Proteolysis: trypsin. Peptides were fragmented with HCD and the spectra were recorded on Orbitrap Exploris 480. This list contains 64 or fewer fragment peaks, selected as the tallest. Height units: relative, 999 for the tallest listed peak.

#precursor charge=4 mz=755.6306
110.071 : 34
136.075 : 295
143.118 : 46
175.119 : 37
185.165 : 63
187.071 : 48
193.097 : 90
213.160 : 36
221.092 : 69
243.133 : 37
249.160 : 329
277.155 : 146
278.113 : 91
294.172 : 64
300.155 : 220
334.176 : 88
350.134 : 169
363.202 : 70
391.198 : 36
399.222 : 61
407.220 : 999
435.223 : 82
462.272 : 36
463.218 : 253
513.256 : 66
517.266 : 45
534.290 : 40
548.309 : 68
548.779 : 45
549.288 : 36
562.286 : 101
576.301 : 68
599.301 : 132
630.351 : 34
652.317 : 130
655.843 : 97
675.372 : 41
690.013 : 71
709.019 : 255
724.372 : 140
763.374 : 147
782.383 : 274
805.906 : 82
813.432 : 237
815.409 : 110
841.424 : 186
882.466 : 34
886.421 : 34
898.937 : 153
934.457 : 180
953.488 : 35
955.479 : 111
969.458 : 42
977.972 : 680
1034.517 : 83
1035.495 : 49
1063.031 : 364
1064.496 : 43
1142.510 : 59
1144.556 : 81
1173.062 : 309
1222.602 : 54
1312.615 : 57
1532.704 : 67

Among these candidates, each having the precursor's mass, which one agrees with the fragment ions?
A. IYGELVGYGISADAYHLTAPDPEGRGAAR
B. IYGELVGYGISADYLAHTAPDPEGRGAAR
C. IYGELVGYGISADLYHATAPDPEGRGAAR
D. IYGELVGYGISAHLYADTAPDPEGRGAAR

The peptide is IYGELVGYGISADAYHLTAPDPEGRGAAR (A). Count the b and y ions that match: 30 for A, 28 for B, 28 for C and 28 for D.

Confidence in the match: confident
Assignments: 175.119 [y1] | 294.172 [y6 2+] | 813.432 [y8] | 407.220 [y8 2+] | 513.256 [y10 2+] | 548.779 [y11 2+] | 599.301 [y12 2+] | 655.843 [y13 2+] | 724.372 [y14 2+] | 805.906 [y15 2+] | 841.424 [y16 2+] | 898.937 [y17 2+] | 934.457 [y18 2+] | 977.972 [y19 2+] | 652.317 [y19 3+] | 1034.517 [y20 2+] | 690.013 [y20 3+] | 1063.031 [y21 2+] | 709.019 [y21 3+] | 1144.556 [y22 2+] | 763.374 [y22 3+] | 1173.062 [y23 2+] | 782.383 [y23 3+] | 1222.602 [y24 2+] | 815.409 [y24 3+] | 277.155 [b2] | 334.176 [b3] | 463.218 [b4] | 576.301 [b5] | 675.372 [b6] | 249.160 [a2] | 435.223 [a4] | 548.309 [a5] | 185.165 [int LV-CO] | 187.071 [int GE] | 193.097 [int YG-CO] | 213.160 [int LV] | 221.092 [int YG] | 243.133 [int EL] | 278.113 [int GYG] | 300.155 [int GEL] | 350.134 [int YGE] | 391.198 [int GYGI] | 399.222 [int GELV] | 110.071 [imm H] | 136.075 [imm Y]